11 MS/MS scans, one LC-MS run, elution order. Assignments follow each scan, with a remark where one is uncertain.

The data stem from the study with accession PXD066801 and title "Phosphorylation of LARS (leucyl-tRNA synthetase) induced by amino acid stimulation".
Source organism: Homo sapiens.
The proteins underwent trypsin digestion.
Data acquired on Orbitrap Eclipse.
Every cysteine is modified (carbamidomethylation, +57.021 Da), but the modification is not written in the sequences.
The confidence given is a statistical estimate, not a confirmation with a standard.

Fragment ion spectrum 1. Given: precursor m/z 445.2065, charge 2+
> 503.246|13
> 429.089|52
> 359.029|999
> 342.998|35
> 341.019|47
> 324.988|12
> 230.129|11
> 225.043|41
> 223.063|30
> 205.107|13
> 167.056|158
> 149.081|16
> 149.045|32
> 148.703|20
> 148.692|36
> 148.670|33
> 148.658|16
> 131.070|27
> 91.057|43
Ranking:
- WAEEQQV (prob. 60%)
Neutral mass: 888.398 Da
Fragment ions: 503.246 y4; 230.129 a2

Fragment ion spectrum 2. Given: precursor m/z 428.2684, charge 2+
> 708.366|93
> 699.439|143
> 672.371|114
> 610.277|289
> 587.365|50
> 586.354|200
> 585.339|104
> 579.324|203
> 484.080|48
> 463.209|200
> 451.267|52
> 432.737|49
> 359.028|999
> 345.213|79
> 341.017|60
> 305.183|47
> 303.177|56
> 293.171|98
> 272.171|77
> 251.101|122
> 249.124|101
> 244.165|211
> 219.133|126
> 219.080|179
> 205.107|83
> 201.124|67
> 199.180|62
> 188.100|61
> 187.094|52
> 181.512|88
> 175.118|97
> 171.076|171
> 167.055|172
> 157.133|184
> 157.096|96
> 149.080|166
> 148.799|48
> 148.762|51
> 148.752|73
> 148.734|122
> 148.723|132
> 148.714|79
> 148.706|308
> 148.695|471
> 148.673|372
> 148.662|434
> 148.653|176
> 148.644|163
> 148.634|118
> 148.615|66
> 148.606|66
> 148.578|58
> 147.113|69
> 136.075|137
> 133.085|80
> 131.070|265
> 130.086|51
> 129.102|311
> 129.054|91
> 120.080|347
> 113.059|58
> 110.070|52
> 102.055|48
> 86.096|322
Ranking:
- GVILQTPK (prob. 70%)
Neutral mass: 854.522 Da
Fragment ions: 147.113 y1; 244.165 y2; 345.213 y3; 586.354 y5; 699.439 y6; 157.096 b2; 130.086 y1-NH3; 129.102 a2; 86.096 L/I immonium

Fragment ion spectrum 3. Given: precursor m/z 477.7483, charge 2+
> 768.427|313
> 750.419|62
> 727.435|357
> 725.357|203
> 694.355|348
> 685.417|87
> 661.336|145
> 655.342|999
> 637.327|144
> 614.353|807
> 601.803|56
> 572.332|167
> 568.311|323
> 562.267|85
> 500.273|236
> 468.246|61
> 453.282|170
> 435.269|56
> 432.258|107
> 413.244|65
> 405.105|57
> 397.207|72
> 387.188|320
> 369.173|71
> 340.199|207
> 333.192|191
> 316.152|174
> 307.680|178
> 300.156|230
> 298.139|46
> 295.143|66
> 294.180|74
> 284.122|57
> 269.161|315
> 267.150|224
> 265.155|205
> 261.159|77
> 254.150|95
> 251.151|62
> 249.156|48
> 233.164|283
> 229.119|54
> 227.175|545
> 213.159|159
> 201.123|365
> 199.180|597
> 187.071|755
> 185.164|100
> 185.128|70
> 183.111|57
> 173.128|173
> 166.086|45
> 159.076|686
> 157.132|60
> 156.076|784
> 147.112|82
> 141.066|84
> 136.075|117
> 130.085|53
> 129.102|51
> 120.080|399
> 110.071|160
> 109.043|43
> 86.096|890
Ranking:
- DALSDLALH (prob. 99%)
Error: +0.2 ppm
Matched intensity: 53%
Organism: Homo sapiens
Neutral mass: 953.482 Da
Fragment ions: 156.076 y1; 269.161 y2; 340.199 y3; 453.282 y4; 568.311 y5; 655.342 y6; 768.427 y7; 187.071 b2; 300.156 b3; 387.188 b4; 251.151 y2-H2O; 435.269 y4-H2O; 637.327 y6-H2O; 750.419 y7-H2O; 369.173 b4-H2O; 159.076 a2; 157.132 internal AL-CO; 173.128 internal LS-CO; 183.111 internal LS-H2O; 185.128 internal AL; 201.123 internal LS; 229.119 internal DL; 298.139 internal LSD-H2O; 316.152 internal LSD; 86.096 L/I immonium; 110.071 H immonium

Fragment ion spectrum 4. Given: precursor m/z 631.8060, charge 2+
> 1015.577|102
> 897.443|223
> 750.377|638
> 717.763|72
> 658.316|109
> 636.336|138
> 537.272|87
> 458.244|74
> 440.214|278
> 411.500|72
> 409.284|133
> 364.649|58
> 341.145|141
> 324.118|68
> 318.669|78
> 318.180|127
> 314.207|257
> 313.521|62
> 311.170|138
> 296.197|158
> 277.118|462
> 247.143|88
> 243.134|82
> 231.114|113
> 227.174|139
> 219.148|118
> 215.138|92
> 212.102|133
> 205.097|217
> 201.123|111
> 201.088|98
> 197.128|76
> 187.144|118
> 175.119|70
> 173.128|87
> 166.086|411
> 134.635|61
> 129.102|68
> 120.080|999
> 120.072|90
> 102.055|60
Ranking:
- NPEVPVNFAEF (prob. 99%)
Error: -0.4 ppm
Matched intensity: 63%
Organism: Homo sapiens
Neutral mass: 1261.597 Da
Fragment ions: 166.086 y1; 212.102 b2; 341.145 b3; 440.214 b4; 537.272 b5; 636.336 b6; 750.377 b7; 897.443 b8; 277.118 y2-H2O; 324.118 b3-NH3; 197.128 internal VP; 201.088 internal AE; 296.197 internal VPV; 311.170 internal PVN; 658.316 internal PVNFAE; 102.055 E immonium; 120.080 F immonium

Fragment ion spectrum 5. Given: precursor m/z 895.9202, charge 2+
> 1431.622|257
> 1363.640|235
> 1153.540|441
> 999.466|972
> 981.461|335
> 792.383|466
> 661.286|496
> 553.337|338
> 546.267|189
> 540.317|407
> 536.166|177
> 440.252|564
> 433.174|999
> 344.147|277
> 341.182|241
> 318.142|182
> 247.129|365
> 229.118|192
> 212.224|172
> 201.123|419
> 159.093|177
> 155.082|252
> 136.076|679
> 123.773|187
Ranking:
- SPGVVISDDEPGYDLDL (prob. 90%)
Error: +0.0 ppm
Matched intensity: 81%
Organism: Homo sapiens
Neutral mass: 1789.826 Da
Fragment ions: 247.129 y2; 792.383 y7; 341.182 b4; 440.252 b5; 553.337 b6; 999.466 b10; 1153.540 b12; 1431.622 b14; 229.118 y2-H2O; 981.461 b10-H2O; 155.082 internal PG; 201.123 internal IS; 344.147 internal DLD; 433.174 internal PGYD; 661.286 internal PGYDLD; 136.076 Y immonium

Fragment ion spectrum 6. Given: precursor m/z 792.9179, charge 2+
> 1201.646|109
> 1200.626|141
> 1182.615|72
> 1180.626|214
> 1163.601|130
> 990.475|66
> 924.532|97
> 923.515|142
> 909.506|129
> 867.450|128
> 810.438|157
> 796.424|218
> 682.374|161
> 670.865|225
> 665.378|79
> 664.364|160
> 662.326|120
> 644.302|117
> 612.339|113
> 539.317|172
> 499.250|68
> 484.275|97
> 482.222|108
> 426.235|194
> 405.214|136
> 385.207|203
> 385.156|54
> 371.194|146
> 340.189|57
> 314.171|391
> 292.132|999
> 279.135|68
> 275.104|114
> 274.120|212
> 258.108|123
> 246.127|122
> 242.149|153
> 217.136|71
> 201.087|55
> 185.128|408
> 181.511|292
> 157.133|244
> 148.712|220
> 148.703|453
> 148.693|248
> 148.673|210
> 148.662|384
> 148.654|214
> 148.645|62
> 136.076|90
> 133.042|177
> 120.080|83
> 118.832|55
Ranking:
- ALEAPSIQIQELCL (prob. 99%)
Error: -1.0 ppm
Matched intensity: 56%
Organism: Homo sapiens
Neutral mass: 1583.821 Da
Fragment ions: 292.132 y2; 405.214 y3; 662.326 y5; 1200.626 y10; 185.128 b2; 314.171 b3; 385.207 b4; 682.374 b7; 810.438 b8; 923.515 b9; 1180.626 b11; 274.120 y2-H2O; 644.302 y5-H2O; 1182.615 y10-H2O; 664.364 b7-H2O; 1163.601 b11-NH3; 157.133 a2; 201.087 internal EA; 242.149 internal IQ; 258.108 internal QE; 371.194 internal IQE; 426.235 internal PSIQ; 484.275 internal IQEL; 499.250 internal QIQE; 539.317 internal PSIQI; 133.042 C(cam) immonium

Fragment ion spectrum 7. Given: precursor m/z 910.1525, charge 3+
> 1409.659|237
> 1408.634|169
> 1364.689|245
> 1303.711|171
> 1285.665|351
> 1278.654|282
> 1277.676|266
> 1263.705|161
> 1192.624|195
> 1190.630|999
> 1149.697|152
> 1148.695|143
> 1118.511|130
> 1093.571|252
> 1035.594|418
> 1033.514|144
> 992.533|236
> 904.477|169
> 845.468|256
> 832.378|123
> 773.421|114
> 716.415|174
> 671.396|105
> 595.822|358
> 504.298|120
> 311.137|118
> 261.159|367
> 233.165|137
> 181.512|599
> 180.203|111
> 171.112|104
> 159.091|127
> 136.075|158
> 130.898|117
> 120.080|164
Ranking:
- IFVPHISQLLDTSSPTFELEDLVK (prob. 90%)
Error: -0.5 ppm
Matched intensity: 56%
Organism: Homo sapiens
Neutral mass: 2727.436 Da
Fragment ions: 716.415 y6; 845.468 y7; 992.533 y8; 1093.571 y9; 1190.630 y10; 595.822 y10++; 1277.676 y11; 1364.689 y12; 261.159 b2; 1035.594 b9; 1148.695 b10; 1263.705 b11; 233.165 a2; 904.477 precursor-NH3+++; 120.080 F immonium; 1149.697 b10 isotope

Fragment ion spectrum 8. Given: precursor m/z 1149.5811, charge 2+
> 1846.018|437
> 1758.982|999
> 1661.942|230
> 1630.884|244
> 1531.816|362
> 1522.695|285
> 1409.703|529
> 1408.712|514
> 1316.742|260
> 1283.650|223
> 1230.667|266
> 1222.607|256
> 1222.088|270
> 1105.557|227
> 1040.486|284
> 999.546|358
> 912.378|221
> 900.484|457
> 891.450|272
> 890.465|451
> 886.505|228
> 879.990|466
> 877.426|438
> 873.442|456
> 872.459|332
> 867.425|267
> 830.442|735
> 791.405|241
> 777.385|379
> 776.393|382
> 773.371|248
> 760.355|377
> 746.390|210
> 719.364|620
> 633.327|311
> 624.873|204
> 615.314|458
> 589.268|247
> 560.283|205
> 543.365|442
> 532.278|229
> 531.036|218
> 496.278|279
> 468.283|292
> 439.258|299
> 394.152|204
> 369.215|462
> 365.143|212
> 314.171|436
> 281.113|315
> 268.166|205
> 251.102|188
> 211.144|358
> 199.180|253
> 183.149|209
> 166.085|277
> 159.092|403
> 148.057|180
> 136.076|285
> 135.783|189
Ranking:
- LAELNSYVPVTAYTGPLVEDF (prob. 90%)
Error: +0.4 ppm
Matched intensity: 37%
Organism: Homo sapiens
Neutral mass: 2297.148 Da
Fragment ions: 166.085 y1; 281.113 y2; 719.364 y6; 776.393 y7; 877.426 y8; 1040.486 y9; 1408.712 y13; 314.171 b3; 791.405 b7; 890.465 b8; 773.371 b7-H2O; 872.459 b8-H2O; 873.442 b8-NH3; 268.166 internal GPL; 369.215 internal PVTA; 439.258 internal PLVE; 532.278 internal PVTAY; 633.327 internal PVTAYT; 136.076 Y immonium; 1409.703 y13 isotope

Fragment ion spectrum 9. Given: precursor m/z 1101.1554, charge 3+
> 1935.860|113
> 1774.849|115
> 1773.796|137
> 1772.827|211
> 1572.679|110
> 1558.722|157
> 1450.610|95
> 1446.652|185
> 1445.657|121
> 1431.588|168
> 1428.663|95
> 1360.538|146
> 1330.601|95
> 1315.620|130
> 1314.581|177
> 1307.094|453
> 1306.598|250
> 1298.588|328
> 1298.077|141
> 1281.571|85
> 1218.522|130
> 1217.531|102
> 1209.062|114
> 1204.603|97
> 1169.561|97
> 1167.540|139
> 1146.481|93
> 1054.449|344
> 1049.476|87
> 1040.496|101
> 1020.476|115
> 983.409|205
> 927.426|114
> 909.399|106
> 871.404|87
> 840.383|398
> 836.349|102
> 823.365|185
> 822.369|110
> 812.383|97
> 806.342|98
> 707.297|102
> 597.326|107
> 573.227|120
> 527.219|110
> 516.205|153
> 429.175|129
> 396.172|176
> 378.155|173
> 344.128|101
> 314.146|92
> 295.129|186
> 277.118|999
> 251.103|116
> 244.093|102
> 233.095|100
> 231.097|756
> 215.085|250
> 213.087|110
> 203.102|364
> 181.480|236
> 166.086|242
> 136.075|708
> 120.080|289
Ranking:
- ANQDSGPGLSLEEFIAFEHPEEVDYMTEF (prob. 99%)
Error: -0.0 ppm
Matched intensity: 65%
Organism: Homo sapiens
Neutral mass: 3300.444 Da
Fragment ions: 166.086 y1; 295.129 y2; 396.172 y3; 527.219 y4; 314.146 b3; 429.175 b4; 516.205 b5; 573.227 b6; 840.383 b9; 927.426 b10; 1040.496 b11; 1169.561 b12; 1298.588 b13; 1445.657 b14; 1558.722 b15; 1306.598 b24++; 277.118 y2-H2O; 822.369 b9-H2O; 823.365 b9-NH3; 909.399 b10-H2O; 1281.571 b13-NH3; 1298.077 b24-NH3++; 203.102 internal TE-CO; 213.087 internal TE-H2O; 215.085 internal MT-H2O; 231.097 internal TE; 233.095 internal MT; 244.093 internal QD; 597.326 internal PGLSLE; 120.080 F immonium; 136.075 Y immonium; 1307.094 b24++ isotope; 1446.652 b14 isotope

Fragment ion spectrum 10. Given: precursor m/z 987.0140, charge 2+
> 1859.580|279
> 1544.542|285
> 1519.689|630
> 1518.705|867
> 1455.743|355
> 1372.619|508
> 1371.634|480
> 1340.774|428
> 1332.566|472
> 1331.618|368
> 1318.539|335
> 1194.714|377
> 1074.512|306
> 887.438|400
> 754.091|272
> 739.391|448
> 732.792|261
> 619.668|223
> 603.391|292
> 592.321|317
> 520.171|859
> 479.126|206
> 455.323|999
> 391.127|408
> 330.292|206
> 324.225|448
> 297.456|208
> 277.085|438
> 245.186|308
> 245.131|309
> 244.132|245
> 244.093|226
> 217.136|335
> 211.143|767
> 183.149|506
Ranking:
- DQM[Oxidation]ELFLQNHVFPLLL (prob. 90%)
Error: +0.3 ppm
Matched intensity: 32%
Organism: Homo sapiens
Neutral mass: 1972.013 Da
Fragment ions: 245.186 y2; 455.323 y4; 1340.774 y11; 244.093 b2; 391.127 b3; 520.171 b4; 1371.634 b11; 1518.705 b12

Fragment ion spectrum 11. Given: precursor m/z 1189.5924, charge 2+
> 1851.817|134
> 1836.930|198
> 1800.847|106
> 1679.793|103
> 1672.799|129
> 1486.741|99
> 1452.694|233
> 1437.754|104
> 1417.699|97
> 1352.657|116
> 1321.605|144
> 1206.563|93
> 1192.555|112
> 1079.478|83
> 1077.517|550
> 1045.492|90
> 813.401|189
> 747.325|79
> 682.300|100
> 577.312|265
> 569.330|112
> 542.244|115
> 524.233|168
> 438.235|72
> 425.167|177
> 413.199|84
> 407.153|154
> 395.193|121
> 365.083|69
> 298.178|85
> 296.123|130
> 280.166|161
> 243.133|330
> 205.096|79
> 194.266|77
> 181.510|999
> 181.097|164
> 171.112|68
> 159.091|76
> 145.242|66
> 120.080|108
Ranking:
- EDPTVSALLTSEKDWQGFLEL (prob. 90%)
Error: +0.6 ppm
Matched intensity: 33%
Organism: Homo sapiens
Neutral mass: 2377.170 Da
Fragment ions: 1452.694 y12; 1836.930 y16; 542.244 b5; 813.401 b8; 1672.799 b15; 1800.847 b16; 243.133 y2-H2O; 425.167 b4-H2O; 524.233 b5-H2O; 682.300 b7-H2O; 413.199 internal DPTV; 569.330 internal PTVSAL; 120.080 F immonium; 159.091 W immonium